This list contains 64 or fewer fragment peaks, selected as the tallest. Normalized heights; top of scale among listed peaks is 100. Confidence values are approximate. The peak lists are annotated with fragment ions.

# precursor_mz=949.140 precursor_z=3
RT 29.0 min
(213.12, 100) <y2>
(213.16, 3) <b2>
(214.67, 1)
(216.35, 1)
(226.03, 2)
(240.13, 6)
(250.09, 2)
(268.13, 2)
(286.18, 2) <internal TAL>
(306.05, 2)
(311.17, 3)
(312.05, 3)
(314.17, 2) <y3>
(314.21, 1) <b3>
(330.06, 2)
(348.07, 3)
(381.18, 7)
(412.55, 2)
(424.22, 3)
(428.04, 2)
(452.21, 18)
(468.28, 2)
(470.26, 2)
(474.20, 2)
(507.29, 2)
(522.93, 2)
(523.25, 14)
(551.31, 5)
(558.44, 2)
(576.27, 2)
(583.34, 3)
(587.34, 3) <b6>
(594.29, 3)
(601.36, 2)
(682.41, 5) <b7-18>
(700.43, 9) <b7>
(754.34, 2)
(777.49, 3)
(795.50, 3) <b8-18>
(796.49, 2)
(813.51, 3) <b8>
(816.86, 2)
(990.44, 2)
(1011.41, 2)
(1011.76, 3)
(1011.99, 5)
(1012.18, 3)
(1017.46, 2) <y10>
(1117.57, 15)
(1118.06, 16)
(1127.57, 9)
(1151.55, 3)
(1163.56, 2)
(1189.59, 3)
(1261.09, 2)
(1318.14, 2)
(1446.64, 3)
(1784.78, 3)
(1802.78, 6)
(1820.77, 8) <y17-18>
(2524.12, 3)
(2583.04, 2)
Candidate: LVTTTALLPPLHFHGDDAPFDGESTPP (confidence 90%)
Modified residues: none | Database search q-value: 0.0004 | Precursor neutral mass: 2844.398 Da

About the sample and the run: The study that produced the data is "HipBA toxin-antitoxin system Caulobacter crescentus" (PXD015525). In terms of species, the sample is from Caulobacter vibrioides NA1000. Cells lysed by pressure disruption, TCA/acetone protein precipitation, Lys-C/trypsin digestion, SCX fractionation, Fe-IMAC phosphopeptide enrichment; nano-LC C18 reversed phase, Q Exactive data-dependent MS/MS, positive mode. Experimental condition: strain: NA1000; material: cells; genotype: wild type; time: exponential phase; medium: PYE; extract: SCX fraction, IMAC phosphopeptide enrichment. The protein sample was treated with trypsin for digestion. Instrument: Q Exactive (fragmentation by HCD).